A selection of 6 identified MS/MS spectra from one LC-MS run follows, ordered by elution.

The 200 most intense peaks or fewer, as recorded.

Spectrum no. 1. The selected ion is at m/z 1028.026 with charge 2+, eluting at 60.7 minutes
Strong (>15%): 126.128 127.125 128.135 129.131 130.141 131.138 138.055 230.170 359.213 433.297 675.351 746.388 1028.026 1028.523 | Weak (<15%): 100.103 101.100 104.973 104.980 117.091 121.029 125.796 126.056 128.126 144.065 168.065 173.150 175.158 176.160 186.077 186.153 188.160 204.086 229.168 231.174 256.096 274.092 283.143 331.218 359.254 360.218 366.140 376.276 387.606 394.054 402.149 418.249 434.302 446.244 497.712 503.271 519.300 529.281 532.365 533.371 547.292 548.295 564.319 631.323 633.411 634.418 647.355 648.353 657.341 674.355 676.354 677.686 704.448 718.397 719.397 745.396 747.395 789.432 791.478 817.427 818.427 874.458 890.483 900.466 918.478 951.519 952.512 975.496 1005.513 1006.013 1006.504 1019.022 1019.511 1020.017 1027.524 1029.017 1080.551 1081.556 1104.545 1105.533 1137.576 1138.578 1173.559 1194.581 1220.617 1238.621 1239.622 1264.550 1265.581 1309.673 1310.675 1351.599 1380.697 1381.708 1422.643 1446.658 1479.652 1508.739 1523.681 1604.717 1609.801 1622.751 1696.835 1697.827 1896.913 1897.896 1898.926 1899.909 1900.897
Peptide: [TMT6plex]-ESTQAATGEC[Carbamidomethyl]SATVGK[TMT6plex] - 0.99
Precursor neutral mass: 2054.037 Da
Fragment ions:
1028.026 → prec++
131.138 → reporter ion
130.141 → reporter ion
1028.523 → prec++ 13C
127.125 → reporter ion
230.170 → tag ion
126.128 → reporter ion
128.135 → reporter ion
433.297 → y2
129.131 → reporter ion
746.388 → b5
675.351 → b4
359.213 → b1
817.427 → b6
1029.017 → prec++ 13C2
532.365 → y3
376.276 → y1
1019.022 → prec-H2O++
446.244 → b2
547.292 → b3
331.218 → a1
1309.673 → y11
1137.576 → y9
1104.545 → b9
951.519 → y7
1019.511 → prec-NH3++
633.411 → y4
918.478 → b7
1238.621 → y10
791.478 → y6
647.355 → a4
1380.697 → y12
704.448 → y5
1523.681 → b13
718.397 → a5
519.300 → a3
747.395 → b5 13C
1081.556 → y8 13C
818.427 → b6 13C
1422.643 → b12
1239.622 → y10 13C
1622.751 → b14
434.302 → y2 13C
789.432 → a6
1080.551 → y8
1696.835 → y15
975.496 → b8
1381.708 → y12 13C
1264.550 → b10
418.249 → a2
900.466 → b7-H2O
529.281 → b3-H2O
657.341 → b4-H2O
1351.599 → b11
634.418 → y4 13C
890.483 → a7
231.174 → tag ion 13C
1138.578 → y9 13C
1609.801 → y14
1020.017 → prec-NH3++ 13C
533.371 → y3 13C
359.254 → y1-NH3
1697.827 → y15 13C
676.354 → b4 13C
128.126 → reporter ion
1508.739 → y13
1310.675 → y11 13C
719.397 → a5 13C
1220.617 → y10-H2O
548.295 → b3 13C
360.218 → b1 13C
648.353 → a4 13C

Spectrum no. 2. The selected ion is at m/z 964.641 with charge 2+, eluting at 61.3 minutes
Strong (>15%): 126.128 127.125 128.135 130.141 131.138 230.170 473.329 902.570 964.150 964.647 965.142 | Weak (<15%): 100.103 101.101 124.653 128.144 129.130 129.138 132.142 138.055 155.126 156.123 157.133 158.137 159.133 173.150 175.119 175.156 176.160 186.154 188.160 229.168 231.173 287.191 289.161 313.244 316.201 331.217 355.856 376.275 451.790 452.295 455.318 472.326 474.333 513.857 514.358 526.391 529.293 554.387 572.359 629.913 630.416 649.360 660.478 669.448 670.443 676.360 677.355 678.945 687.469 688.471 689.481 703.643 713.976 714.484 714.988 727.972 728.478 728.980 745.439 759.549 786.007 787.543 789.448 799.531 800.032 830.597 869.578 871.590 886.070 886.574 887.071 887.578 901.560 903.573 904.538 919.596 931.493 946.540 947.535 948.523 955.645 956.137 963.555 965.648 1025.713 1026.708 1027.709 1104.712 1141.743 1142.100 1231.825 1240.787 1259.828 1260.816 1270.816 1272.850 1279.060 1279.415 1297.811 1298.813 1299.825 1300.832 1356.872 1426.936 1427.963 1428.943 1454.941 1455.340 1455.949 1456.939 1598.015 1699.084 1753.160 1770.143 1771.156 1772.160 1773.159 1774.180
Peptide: [TMT6plex]-TK[TMT6plex]VDK[TMT6plex]PVPK[TMT6plex] - 0.99
Precursor neutral mass: 1927.267 Da
Fragment ions:
130.141 → reporter ion
127.125 → reporter ion
131.138 → reporter ion
128.135 → reporter ion
473.329 → y2
230.170 → tag ion
902.570 → b4
126.128 → reporter ion
1026.708 → y5
1455.949 → b7
728.478 → b7++
513.857 → y5++
669.448 → y4
129.130 → reporter ion
1259.828 → b5
630.416 → b5++
903.573 → b4 13C
955.645 → prec-H2O++
474.333 → y2 13C
688.471 → b2
1427.963 → a7
129.138 → reporter ion
1027.709 → y5 13C
554.387 → y3-H2O
376.275 → y1
678.945 → b6++
331.217 → b1
787.543 → b3
728.980 → b7++ 13C
759.549 → a3
799.531 → y8++
1356.872 → b6
1231.825 → a5
455.318 → y2-H2O
231.173 → tag ion 13C
800.032 → y8++ 13C
1141.743 → y6
660.478 → a2
514.358 → y5++ 13C
132.142 → reporter ion 13C
572.359 → internal K[TMT6plex]VD
451.790 → b4++
452.295 → b4++ 13C

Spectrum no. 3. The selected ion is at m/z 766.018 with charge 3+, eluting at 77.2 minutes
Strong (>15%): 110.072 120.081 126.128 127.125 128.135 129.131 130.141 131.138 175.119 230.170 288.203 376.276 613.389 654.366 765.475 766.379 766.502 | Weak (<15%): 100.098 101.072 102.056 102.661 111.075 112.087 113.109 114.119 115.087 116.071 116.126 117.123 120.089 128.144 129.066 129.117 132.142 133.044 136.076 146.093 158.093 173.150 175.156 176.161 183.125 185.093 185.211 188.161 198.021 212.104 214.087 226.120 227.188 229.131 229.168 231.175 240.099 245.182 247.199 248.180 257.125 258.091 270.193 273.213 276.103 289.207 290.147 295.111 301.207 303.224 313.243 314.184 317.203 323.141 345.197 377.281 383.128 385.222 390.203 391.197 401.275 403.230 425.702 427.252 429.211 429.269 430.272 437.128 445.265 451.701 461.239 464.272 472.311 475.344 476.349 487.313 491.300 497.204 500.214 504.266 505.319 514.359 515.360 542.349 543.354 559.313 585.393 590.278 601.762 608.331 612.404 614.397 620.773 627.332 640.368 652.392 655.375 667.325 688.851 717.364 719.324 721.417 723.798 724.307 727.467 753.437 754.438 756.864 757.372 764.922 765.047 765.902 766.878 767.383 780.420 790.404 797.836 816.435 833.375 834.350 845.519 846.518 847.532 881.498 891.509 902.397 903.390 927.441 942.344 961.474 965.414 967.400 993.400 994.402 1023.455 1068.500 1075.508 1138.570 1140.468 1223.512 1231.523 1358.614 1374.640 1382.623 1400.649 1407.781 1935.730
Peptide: [TMT6plex]-C[Carbamidomethyl]AEENC[Carbamidomethyl]FM[Oxidation]QQVYDK[TMT6plex] - 0.99
Source protein: Complement C3 (C3, A0A8C0NYP3) | Precursor neutral mass: 2295.032 Da
Fragment ions:
130.141 → reporter ion
131.138 → reporter ion
129.131 → reporter ion
127.125 → reporter ion
128.135 → reporter ion
126.128 → reporter ion
230.170 → tag ion
376.276 → y1
120.081 → immonium F
654.366 → y3
136.076 → immonium Y
753.437 → y4
590.278 → b3
491.300 → y2
993.400 → b6
719.324 → b4
231.175 → tag ion 13C
133.044 → immonium C(cam)
101.072 → immonium Q
833.375 → b5
377.281 → y1 13C
655.375 → y3 13C
461.239 → b2
1140.468 → b7
132.142 → reporter ion 13C
390.203 → b1
994.402 → b6 13C
102.056 → immonium E
1223.512 → b8-CH4SO
754.438 → y4 13C
881.498 → y5
1138.570 → y7-H2O
391.197 → internal QVY

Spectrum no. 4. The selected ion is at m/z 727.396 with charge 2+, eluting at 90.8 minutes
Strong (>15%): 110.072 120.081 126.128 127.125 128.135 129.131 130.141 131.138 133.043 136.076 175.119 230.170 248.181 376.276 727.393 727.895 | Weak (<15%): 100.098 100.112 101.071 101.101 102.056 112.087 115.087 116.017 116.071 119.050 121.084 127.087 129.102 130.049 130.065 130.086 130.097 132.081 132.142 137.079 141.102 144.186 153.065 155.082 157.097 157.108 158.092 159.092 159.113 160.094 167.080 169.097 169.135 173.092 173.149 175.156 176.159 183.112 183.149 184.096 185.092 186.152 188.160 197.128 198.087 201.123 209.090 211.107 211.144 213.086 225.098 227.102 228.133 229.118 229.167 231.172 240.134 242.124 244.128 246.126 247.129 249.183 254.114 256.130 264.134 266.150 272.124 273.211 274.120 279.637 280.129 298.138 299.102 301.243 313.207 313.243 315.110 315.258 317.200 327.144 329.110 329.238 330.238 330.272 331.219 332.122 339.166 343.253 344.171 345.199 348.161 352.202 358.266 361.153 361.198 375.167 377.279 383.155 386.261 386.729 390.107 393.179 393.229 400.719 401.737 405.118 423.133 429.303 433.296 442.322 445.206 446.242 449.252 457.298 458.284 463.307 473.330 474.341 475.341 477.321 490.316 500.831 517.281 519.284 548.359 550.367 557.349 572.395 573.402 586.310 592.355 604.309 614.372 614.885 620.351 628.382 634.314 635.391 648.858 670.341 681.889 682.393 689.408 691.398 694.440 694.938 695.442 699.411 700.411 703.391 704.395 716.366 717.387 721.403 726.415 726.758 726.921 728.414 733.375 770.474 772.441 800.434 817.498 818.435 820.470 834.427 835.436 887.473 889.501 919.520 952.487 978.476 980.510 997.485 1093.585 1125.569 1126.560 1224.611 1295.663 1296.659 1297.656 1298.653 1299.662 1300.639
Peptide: [TMT6plex]-VQYTVC[Carbamidomethyl]IWR - 0.99
Precursor neutral mass: 1452.777 Da
Fragment ions:
130.141 → reporter ion
131.138 → reporter ion
129.131 → reporter ion
230.170 → tag ion
126.128 → reporter ion
128.135 → reporter ion
727.393 → prec++
127.125 → reporter ion
136.076 → immonium Y
175.119 → y1
727.895 → prec++ 13C
133.043 → immonium C(cam)
159.092 → immonium W
329.238 → b1
301.243 → a1
101.071 → immonium Q
980.510 → b6
457.298 → b2
112.087 → immonium R-NH3
344.171 → y2-NH3
721.403 → b4
1125.569 → y8
231.172 → tag ion 13C
158.092 → y1-NH3
997.485 → y7
620.351 → b3
132.142 → reporter ion 13C
820.470 → b5
703.391 → b4-H2O
361.198 → y2
704.395 → b4-H2O 13C
1093.585 → b7
429.303 → a2
375.167 → internal QYT-H2O
393.179 → internal QYT
733.375 → y5
834.427 → y6
361.153 → internal TVC[Carbamidomethyl]
157.108 → y1-H2O
716.366 → y5-NH3
835.436 → y6 13C
592.355 → a3
634.314 → y4
137.079 → immonium Y 13C
160.094 → immonium W 13C

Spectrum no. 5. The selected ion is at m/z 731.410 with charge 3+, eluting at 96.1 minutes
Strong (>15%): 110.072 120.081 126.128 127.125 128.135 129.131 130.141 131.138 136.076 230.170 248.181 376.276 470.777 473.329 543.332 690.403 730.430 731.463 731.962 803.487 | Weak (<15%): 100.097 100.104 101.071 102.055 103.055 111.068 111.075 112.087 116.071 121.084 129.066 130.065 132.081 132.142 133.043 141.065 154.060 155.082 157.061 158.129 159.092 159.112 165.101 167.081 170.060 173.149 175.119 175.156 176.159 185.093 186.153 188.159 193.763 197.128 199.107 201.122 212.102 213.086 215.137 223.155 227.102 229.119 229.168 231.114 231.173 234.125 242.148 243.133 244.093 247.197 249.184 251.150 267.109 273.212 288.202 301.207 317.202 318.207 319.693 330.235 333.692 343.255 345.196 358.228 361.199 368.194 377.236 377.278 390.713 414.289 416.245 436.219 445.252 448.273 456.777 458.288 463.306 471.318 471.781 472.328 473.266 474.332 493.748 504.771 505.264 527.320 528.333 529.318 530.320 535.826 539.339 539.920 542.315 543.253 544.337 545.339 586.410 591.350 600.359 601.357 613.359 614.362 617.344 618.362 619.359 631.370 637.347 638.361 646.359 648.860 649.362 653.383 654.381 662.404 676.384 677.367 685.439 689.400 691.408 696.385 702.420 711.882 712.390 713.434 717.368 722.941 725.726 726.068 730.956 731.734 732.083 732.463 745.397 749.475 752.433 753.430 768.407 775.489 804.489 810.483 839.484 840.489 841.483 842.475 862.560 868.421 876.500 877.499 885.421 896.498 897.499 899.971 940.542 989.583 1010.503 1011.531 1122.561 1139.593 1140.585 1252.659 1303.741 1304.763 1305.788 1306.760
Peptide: [TMT6plex]-ALEFLHLQDGSVNYK[TMT6plex] - 0.99
Source protein: Phosphatidylinositol-glycan-specific phospholipase D (GPLD1, A0A8P0PCS1) | Precursor neutral mass: 2191.208 Da
Fragment ions:
110.072 → immonium H
129.131 → reporter ion
130.141 → reporter ion
131.138 → reporter ion
126.128 → reporter ion
128.135 → reporter ion
230.170 → tag ion
127.125 → reporter ion
803.487 → b5
690.403 → b4
376.276 → y1
120.081 → immonium F
543.332 → b3
136.076 → immonium Y
470.777 → b6++
653.383 → y3
804.489 → b5 13C
539.339 → y2
1011.531 → y7
691.408 → b4 13C
1139.593 → y8
301.207 → b1
251.150 → internal LH
896.498 → y6
101.071 → immonium Q
231.173 → tag ion 13C
223.155 → internal LH-CO
544.337 → b3 13C
662.404 → a4
1252.659 → y9
414.289 → b2
102.055 → immonium E
711.882 → b11-H2O++
377.278 → y1 13C
273.212 → a1
111.075 → immonium H 13C
121.084 → immonium F 13C
648.860 → b9++
940.542 → b6
132.142 → reporter ion 13C
775.489 → a5
1122.561 → y8-NH3
654.381 → y3 13C
897.499 → y6 13C
839.484 → y5
243.133 → internal LE
649.362 → b9++ 13C
712.390 → b11-H2O++ 13C
591.350 → b8++
242.148 → internal LQ
527.320 → b7++
725.726 → prec-NH3+++
899.971 → b14-H2O++
545.339 → b3 13C2
677.367 → b10++
840.489 → y5 13C
215.137 → internal LE-CO
244.093 → internal QD
Likely interfering peptide: [TMT6plex]-QLELYLPK[TMT6plex] [z=2] - y2 473.329, y3 586.410, b3 600.359, y4 749.475, y5 862.560, b5 876.500, b6 989.583

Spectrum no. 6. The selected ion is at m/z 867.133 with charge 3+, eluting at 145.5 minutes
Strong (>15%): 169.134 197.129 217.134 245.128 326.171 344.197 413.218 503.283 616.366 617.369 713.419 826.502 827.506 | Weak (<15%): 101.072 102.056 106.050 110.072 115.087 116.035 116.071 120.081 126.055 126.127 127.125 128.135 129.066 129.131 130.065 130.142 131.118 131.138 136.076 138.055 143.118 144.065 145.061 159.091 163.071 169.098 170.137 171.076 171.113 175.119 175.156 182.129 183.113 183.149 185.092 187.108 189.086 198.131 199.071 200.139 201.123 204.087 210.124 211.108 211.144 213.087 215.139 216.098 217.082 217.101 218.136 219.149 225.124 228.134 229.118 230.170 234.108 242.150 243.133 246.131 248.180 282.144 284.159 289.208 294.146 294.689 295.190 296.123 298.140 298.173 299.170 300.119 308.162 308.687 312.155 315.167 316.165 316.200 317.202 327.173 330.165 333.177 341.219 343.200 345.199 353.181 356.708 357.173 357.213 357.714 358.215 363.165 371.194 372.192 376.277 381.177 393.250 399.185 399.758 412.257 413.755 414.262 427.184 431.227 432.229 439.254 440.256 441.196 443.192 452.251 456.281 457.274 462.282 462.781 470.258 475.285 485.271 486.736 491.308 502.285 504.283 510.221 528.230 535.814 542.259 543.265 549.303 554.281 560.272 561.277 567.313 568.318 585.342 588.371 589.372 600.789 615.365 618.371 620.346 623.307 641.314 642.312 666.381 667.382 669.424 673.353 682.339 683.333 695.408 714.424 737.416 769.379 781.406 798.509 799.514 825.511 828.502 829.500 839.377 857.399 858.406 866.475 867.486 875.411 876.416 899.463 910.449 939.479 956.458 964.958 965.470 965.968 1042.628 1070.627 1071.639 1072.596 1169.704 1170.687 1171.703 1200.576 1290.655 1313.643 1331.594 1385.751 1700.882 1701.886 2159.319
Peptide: [TMT6plex]-SWLPIPFVSELSDPVELQVAGS - 0.99
Source protein: Alpha-1-B glycoprotein (A1BG, A0A8I3MIF9) | Precursor neutral mass: 2598.377 Da
Fragment ions:
826.502 → b5
616.366 → b3
827.506 → b5 13C
326.171 → internal PVE
503.283 → b2
617.369 → b3 13C
344.197 → internal PFV
713.419 → b4
798.509 → a5
317.202 → b1
131.138 → reporter ion
1070.627 → b7
120.081 → immonium F
230.170 → tag ion
130.142 → reporter ion
216.098 → y3-H2O
567.313 → internal PVELQ
145.061 → y2-H2O
439.254 → internal PVEL
588.371 → a3
129.131 → reporter ion
128.135 → reporter ion
101.072 → immonium Q
828.502 → b5 13C2
441.196 → internal DPVE
799.514 → a5 13C
1071.639 → b7 13C
475.285 → a2
163.071 → y2
353.181 → internal ELQ-H2O
504.283 → b2 13C
106.050 → y1
560.272 → internal PFVSE
127.125 → reporter ion
312.155 → internal DPV
431.227 → internal PFVS
714.424 → b4 13C
371.194 → internal ELQ
666.381 → internal PVELQV
1169.704 → b8
126.127 → reporter ion
102.056 → immonium E
327.173 → internal PVE 13C
228.134 → internal VAG
399.185 → internal SDPV
618.371 → b3 13C2
673.353 → internal PFVSEL
589.372 → a3 13C
234.108 → y3
345.199 → internal PFV 13C
330.165 → internal SEL
333.177 → y4
341.219 → internal LQV
485.271 → b2-H2O
440.256 → internal PVEL 13C
159.091 → immonium W
1042.628 → a7
568.318 → internal PVELQ 13C
412.257 → internal LQVA
561.277 → internal PFVSE 13C
315.167 → y4-H2O
358.215 → internal IPF
299.170 → internal QVA
432.229 → internal PFVS 13C
695.408 → b4-H2O
217.101 → y3-H2O 13C
829.500 → b5 13C3
667.382 → internal PVELQV 13C
289.208 → a1
300.119 → internal SDP
308.162 → internal PVE-H2O
470.258 → internal VELQ

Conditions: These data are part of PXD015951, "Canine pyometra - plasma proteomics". Sample from Canis lupus familiaris. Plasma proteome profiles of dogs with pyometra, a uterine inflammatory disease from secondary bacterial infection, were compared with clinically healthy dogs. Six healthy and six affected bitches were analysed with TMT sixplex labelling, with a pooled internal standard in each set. Lithium-heparin plasma; BCA, reduction (DTT), alkylation (IAA), acetone precipitation, trypsin digestion; TMT sixplex labelling with pooled internal standard at 126; nanoLC C18 50 cm, 120 min gradient; Q Exactive Plus DDA Top8 positive mode, HCD. Recorded for this sample: material: blood plasma. Digestion: trypsin. The measurements were made on Q Exactive Plus.